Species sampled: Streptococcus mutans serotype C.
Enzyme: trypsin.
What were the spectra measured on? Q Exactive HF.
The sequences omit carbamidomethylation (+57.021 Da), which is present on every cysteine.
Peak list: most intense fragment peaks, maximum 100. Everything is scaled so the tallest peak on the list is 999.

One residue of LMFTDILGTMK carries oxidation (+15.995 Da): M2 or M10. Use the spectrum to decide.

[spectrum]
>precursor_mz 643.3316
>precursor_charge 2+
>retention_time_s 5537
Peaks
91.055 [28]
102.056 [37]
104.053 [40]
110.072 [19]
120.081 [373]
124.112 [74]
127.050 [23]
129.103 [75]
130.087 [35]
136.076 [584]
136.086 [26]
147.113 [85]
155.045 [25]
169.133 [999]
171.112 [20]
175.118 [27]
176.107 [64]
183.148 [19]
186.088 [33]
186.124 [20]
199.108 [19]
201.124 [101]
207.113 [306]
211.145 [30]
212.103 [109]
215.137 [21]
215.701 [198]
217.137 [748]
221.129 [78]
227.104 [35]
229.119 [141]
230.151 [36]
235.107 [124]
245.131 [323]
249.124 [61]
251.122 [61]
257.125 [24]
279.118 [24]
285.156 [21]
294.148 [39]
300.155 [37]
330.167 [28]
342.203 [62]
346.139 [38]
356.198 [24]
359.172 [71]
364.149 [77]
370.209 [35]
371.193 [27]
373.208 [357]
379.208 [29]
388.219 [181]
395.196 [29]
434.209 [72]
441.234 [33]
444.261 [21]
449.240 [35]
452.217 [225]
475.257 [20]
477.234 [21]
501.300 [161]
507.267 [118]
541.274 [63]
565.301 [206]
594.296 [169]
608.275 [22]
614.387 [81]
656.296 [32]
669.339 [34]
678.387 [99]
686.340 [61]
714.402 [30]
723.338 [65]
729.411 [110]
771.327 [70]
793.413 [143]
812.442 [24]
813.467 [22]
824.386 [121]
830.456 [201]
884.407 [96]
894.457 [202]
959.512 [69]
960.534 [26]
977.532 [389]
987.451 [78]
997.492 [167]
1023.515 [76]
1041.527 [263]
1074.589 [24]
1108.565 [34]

The residue carrying it is M10: LMFTDILGTM(+15.99)K. Checked against b2 at 245.131, y4 at 452.217 and y9 at 1041.527: M10 fits, no fit for M2.

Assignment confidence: almost certain
Peak labels:
147.11: y1
294.15: y2
395.20: y3
452.22: y4
565.30: y5
678.39: y6
793.41: y7
894.46: y8
1041.53: y9
245.13: b2
608.28: b5
129.10: y1-H2O
130.09: y1-NH3
230.15: y2-CH4SO
388.22: y4-CH4SO
434.21: y4-H2O
501.30: y5-CH4SO
614.39: y6-CH4SO
729.41: y7-CH4SO
830.46: y8-CH4SO
977.53: y9-CH4SO
1023.52: y9-H2O
1108.57: y10-CH4SO
217.14: a2
330.17: internal TDI
342.20: internal DIL
346.14: internal FTD-H2O
364.15: internal FTD
477.23: internal FTDI
104.05: Imm-M
120.08: Imm-F
Further peaks fit a co-eluting peptide: GNPTLEVEVYTESGAFGR (3+, m/z 642.65): y1 175.12, y3 379.21, y5 507.27, y6 594.30, y7 723.34, y8 824.39, y9 987.45